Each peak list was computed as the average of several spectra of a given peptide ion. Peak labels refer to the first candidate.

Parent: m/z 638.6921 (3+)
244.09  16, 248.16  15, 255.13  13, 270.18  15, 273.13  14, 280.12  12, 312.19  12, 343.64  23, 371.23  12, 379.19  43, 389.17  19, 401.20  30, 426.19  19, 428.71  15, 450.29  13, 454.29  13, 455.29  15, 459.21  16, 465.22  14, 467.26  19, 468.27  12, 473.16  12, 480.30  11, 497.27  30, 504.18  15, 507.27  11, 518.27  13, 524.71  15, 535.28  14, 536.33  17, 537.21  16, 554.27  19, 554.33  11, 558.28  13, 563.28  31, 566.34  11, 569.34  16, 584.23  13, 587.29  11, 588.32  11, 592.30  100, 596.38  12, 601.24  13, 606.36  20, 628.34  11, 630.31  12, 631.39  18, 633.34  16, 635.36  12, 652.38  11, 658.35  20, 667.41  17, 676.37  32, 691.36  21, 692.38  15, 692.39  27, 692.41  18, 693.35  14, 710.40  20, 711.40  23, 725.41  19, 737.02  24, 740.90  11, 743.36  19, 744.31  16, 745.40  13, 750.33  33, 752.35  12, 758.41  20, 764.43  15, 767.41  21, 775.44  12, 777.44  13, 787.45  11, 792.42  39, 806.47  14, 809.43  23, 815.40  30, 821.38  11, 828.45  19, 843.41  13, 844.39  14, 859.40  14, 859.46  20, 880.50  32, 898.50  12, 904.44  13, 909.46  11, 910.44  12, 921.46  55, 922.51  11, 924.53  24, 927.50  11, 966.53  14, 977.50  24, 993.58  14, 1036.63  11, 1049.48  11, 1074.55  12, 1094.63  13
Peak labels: [(248.16, "y2"), (379.19, "y3"), (535.28, "y5"), (592.30, "y6"), (691.36, "y7"), (792.42, "y8"), (921.46, "y9"), (758.41, "y15++"), (710.40, "b7"), (880.50, "b9"), (993.58, "b10"), (518.27, "y5-NH3"), (904.44, "y9-NH3"), (1074.55, "y11-NH3"), (692.39, "b7-H2O"), (312.19, "int PLT"), (389.17, "int GVMT"), (401.20, "int GIET"), (692.38, "y7 isotope")]
Candidates: {"LDVAPLTLGIETVGGVMTK": 0.99}
PTMs: none | Molecular formula: C85H148N20O27S | Calculated monoisotopic mass: 1913.0544 Da | Explained intensity: 29% | Cleavages seen: 10 of 18

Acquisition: Biological source: Zea mays. Spectra were acquired by CID fragmentation.